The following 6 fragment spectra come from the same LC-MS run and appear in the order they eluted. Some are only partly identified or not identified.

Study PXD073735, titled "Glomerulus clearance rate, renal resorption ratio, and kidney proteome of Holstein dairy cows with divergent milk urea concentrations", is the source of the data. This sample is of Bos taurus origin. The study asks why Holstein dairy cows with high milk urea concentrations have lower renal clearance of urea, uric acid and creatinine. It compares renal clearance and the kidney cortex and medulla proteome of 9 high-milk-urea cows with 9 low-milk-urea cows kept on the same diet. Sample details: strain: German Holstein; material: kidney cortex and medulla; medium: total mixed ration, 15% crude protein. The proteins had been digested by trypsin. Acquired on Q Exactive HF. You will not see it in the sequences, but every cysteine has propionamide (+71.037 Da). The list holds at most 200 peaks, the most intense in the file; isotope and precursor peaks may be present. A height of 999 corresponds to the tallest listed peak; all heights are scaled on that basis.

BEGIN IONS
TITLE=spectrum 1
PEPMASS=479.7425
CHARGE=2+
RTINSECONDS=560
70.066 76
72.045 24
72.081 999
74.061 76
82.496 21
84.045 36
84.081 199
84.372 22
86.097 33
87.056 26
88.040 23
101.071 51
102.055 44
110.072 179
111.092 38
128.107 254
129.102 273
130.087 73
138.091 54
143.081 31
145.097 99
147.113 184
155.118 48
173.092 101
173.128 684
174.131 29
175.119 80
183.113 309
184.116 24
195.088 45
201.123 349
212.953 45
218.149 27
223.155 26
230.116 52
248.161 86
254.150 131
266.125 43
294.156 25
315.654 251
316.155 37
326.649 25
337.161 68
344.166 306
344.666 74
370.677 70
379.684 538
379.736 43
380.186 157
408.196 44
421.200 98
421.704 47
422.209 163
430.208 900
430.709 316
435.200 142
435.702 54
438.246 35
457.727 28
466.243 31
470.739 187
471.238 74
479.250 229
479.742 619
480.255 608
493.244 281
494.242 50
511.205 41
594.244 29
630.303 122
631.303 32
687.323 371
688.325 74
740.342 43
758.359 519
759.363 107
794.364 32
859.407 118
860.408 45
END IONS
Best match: VTAGHACTK
Certainty: very high, 99%
Alternatives: -
PTMs: only the fixed ones
Elemental formula: C39H67N13O13S
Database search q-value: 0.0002
Assigned peaks: 147.113 = y(1), 248.161 = y(2), 422.209 = y(3), 493.244 = y(4), 630.303 = y(5), 315.654 = y(5)^2, 687.323 = y(6), 344.166 = y(6)^2, 758.359 = y(7), 379.684 = y(7)^2, 859.407 = y(8), 430.208 = y(8)^2, 201.123 = b(2), 466.243 = b(5), 129.102 = y(1)-H2O, 130.087 = y(1)-NH3, 370.677 = y(7)-H2O^2, 421.200 = y(8)-H2O^2, 183.113 = b(2)-H2O, 254.150 = b(3)-H2O, 794.364 = b(8)-H2O, 173.128 = a(2), 438.246 = a(5), 470.739 = precursor-H2O^2, 479.742 = precursor^2, 145.097 = internal TA-CO, 173.092 = internal TA, 195.088 = internal GH, 230.116 = internal TAG, 266.125 = internal AGH, 337.161 = internal AGHA, 72.081 = immonium V, 74.061 = immonium T, 84.081 = immonium K-NH3, 110.072 = immonium H, 174.131 = a(2)+i, 184.116 = b(2)-H2O+i, 316.155 = y(5)^2+i, 344.666 = y(6)^2+i, 380.186 = y(7)^2+i, 421.704 = y(8)-H2O^2+i, 430.709 = y(8)^2+i, 471.238 = precursor-H2O^2+i, 631.303 = y(5)+i, 688.325 = y(6)+i, 759.363 = y(7)+i, 860.408 = y(8)+i

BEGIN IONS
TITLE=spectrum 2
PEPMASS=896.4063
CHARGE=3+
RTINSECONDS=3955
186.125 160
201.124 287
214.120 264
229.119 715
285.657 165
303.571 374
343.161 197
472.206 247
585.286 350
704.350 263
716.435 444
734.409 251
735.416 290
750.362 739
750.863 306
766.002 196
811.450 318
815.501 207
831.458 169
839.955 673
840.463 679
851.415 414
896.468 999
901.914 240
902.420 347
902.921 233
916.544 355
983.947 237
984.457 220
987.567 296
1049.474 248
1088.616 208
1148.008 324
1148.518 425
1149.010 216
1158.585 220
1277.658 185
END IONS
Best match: VEYPTMYSTDPEN(deam)GHIFNCIQR with an M+1 precursor
Certainty: high, 90%
Alternatives: -
PTMs: deamidation on N13
Elemental formula: C117H172N30O39S2
Assigned peaks: 704.350 = y(5), 851.415 = y(6), 1158.585 = y(9), 750.362 = y(12)^2, 901.914 = y(15)^2, 1148.008 = y(19)^2, 229.119 = b(2), 201.124 = a(2), 750.863 = y(12)^2+i, 902.420 = y(15)^2+i, 902.921 = y(15)^2+2i, 1148.518 = y(19)^2+i, 1149.010 = y(19)^2+2i

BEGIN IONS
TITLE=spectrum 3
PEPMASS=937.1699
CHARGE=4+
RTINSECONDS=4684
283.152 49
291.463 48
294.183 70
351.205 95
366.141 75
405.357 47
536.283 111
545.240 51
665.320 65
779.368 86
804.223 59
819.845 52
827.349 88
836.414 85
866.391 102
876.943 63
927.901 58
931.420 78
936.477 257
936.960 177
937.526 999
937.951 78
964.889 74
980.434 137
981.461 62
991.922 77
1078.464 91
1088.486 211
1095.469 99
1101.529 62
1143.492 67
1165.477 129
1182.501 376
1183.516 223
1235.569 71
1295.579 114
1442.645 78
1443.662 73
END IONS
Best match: FCGSHPSSTLFTSDNQM(ox)FVQFISDNSNEGQGFK with an M+2 precursor
Certainty: moderate, 65%
Alternatives: FCGSHPSSTLFTSDN(deam)QM(ox)FVQFISDNSNEGQGFK with an M+1 precursor - very low, 25%
Assigned peaks (best match): 294.183 = y(2), 351.205 = y(3), 536.283 = y(5), 665.320 = y(6), 779.368 = y(7), 866.391 = y(8), 980.434 = y(9), 1095.469 = y(10), 1182.501 = y(11), 1295.579 = y(12), 1442.645 = y(13), 1088.486 = b(10), 1235.569 = b(11), 1078.464 = y(10)-NH3, 1165.477 = y(11)-NH3

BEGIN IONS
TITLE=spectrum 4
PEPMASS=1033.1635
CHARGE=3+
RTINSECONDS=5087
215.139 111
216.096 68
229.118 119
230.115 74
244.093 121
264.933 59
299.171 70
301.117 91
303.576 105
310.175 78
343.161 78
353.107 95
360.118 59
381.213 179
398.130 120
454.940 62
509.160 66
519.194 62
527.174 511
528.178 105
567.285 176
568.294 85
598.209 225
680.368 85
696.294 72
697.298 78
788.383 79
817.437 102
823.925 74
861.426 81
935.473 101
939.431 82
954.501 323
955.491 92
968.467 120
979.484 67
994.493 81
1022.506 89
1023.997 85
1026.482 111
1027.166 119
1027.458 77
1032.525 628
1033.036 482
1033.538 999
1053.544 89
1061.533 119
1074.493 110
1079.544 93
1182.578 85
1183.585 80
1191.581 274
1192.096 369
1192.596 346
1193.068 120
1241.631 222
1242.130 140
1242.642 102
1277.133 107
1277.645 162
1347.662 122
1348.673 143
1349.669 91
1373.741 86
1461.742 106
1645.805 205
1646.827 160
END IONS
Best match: QDGNEAVGGFFSQ(deam)IGQLYMVHHLWAYK with an M+1 precursor
Certainty: low, 45%
Alternatives: QDGNEAVGGFFSQIGQLYMVHHLWAYK with an M+2 precursor - very low, 35%
Assigned peaks (best match): 310.175 = y(2), 381.213 = y(3), 567.285 = y(4), 680.368 = y(5), 817.437 = y(6), 954.501 = y(7), 1053.544 = y(8), 1347.662 = y(10), 1645.805 = y(13), 1061.533 = y(17)^2, 1241.631 = y(21)^2, 1277.133 = y(22)^2, 244.093 = b(2), 301.117 = b(3), 979.484 = y(16)-NH3^2, 398.130 = b(4)-NH3, 527.174 = b(5)-NH3, 598.209 = b(6)-NH3, 696.294 = b(7)-H2O, 216.096 = a(2), 1027.166 = precursor-NH3^3, 299.171 = internal IGQ, 528.178 = b(5)-NH3+i, 697.298 = b(7)-H2O+i, 1242.130 = y(21)^2+i, 1242.642 = y(21)^2+2i, 1277.645 = y(22)^2+i, 1348.673 = y(10)+i, 1349.669 = y(10)+2i

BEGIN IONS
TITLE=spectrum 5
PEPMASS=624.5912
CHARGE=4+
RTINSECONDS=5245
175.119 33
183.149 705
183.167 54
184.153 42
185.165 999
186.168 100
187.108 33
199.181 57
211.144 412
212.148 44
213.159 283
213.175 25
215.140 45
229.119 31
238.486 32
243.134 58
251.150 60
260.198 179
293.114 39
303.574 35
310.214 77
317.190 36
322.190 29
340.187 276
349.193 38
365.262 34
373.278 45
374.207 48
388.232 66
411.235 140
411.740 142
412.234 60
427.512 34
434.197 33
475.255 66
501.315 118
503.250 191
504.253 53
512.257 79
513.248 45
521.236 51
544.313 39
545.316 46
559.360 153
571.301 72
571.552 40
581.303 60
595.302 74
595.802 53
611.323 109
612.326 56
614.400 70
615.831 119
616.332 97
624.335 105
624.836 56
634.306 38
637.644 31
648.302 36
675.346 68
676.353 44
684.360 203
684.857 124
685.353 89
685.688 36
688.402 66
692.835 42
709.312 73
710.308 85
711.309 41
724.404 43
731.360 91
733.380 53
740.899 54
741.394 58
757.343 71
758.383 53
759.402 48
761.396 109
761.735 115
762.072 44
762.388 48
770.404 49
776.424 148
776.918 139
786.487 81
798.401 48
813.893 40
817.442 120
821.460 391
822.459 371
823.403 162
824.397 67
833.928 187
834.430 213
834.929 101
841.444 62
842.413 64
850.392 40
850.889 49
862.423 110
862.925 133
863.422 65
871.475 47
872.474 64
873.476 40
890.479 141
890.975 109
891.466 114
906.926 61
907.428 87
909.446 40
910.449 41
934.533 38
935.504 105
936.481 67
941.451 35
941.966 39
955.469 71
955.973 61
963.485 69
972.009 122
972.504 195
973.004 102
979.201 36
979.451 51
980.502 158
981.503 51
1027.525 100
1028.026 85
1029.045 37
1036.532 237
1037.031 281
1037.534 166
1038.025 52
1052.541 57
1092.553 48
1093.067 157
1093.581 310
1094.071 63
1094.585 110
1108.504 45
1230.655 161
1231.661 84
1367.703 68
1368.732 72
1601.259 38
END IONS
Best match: VIPLEYLDAIHHLYEEWLIK with an M+1 precursor
Certainty: very high, 99%
Alternatives: -
PTMs: none
Elemental formula: C121H180N26O31
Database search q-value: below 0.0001
Assigned peaks: 260.198 = y(2), 373.278 = y(3), 559.360 = y(4), 688.402 = y(5), 817.442 = y(6), 980.502 = y(7), 1093.581 = y(8), 1230.655 = y(9), 615.831 = y(9)^2, 1367.703 = y(10), 684.360 = y(10)^2, 740.899 = y(11)^2, 776.424 = y(12)^2, 833.928 = y(13)^2, 890.479 = y(14)^2, 972.009 = y(15)^2, 1036.532 = y(16)^2, 1093.067 = y(17)^2, 761.396 = y(18)^3, 571.301 = y(18)^4, 213.159 = b(2), 310.214 = b(3), 963.485 = y(7)-NH3, 675.346 = y(10)-H2O^2, 1027.525 = y(16)-H2O^2, 1052.541 = b(17)-H2O^2, 185.165 = a(2), 624.335 = precursor^4, 322.190 = internal AIH, 340.187 = internal PLE, 503.250 = internal PLEY, 616.332 = internal PLEYL, 731.360 = internal PLEYLD, 186.168 = a(2)+i, 504.253 = internal PLEY+i, 571.552 = y(18)^4+i, 684.857 = y(10)^2+i, 685.353 = y(10)^2+2i, 741.394 = y(11)^2+i, 761.735 = y(18)^3+i, 762.072 = y(18)^3+2i, 776.918 = y(12)^2+i, 834.430 = y(13)^2+i, 834.929 = y(13)^2+2i, 890.975 = y(14)^2+i, 972.504 = y(15)^2+i, 973.004 = y(15)^2+2i, 981.503 = y(7)+i, 1028.026 = y(16)-H2O^2+i, 1037.031 = y(16)^2+i, 1037.534 = y(16)^2+2i, 1094.585 = y(8)+i, 1231.661 = y(9)+i

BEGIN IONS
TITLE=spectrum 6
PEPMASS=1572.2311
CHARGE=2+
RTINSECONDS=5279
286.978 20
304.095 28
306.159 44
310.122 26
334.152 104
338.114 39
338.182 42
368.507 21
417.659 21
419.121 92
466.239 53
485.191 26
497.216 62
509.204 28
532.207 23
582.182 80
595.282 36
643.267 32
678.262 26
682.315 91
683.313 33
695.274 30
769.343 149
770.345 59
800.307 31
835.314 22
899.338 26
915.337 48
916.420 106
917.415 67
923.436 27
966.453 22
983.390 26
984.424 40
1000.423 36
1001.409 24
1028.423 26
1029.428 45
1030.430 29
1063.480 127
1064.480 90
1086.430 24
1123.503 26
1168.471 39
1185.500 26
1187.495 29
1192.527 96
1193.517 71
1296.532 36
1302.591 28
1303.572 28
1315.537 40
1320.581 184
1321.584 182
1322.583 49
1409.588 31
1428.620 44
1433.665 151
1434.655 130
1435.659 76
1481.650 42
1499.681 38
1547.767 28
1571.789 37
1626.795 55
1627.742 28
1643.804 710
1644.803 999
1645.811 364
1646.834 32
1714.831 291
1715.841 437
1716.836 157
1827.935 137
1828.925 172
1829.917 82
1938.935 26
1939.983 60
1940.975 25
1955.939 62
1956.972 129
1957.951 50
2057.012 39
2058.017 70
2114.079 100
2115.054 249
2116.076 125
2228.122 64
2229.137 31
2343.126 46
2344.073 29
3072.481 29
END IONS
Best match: WFYCEDLGTQ(deam)LAPIIQEFFSSEQYR with an M+1 precursor
Certainty: high, 90%
Alternatives: -
PTMs: deamidation on Q10
Elemental formula: C146H204N32O44S
Assigned peaks: 338.182 = y(2), 466.239 = y(3), 595.282 = y(4), 682.315 = y(5), 769.343 = y(6), 916.420 = y(7), 1063.480 = y(8), 1192.527 = y(9), 1320.581 = y(10), 1433.665 = y(11), 1643.804 = y(13), 1714.831 = y(14), 1827.935 = y(15), 1956.972 = y(16), 2058.017 = y(17), 2115.054 = y(18), 2228.122 = y(19), 2343.126 = y(20), 334.152 = b(2), 497.216 = b(3), 800.307 = b(5), 915.337 = b(6), 1028.423 = b(7), 1315.537 = b(10), 1428.620 = b(11), 1499.681 = b(12), 1302.591 = y(10)-H2O, 1303.572 = y(10)-NH3, 1626.795 = y(13)-NH3, 1938.935 = y(16)-H2O, 1168.471 = b(9)-H2O, 1481.650 = b(12)-H2O, 306.159 = a(2), 1000.423 = a(7), 304.095 = internal CE, 310.122 = internal YC-CO, 338.114 = internal YC, 419.121 = internal CED, 532.207 = internal CEDL, 582.182 = internal YCED, 683.313 = y(5)+i, 770.345 = y(6)+i, 1029.428 = b(7)+i, 1030.430 = b(7)+2i, 1064.480 = y(8)+i, 1321.584 = y(10)+i, 1322.583 = y(10)+2i, 1644.803 = y(13)+i, 1645.811 = y(13)+2i, 1715.841 = y(14)+i, 1716.836 = y(14)+2i, 1828.925 = y(15)+i, 1829.917 = y(15)+2i, 2229.137 = y(19)+i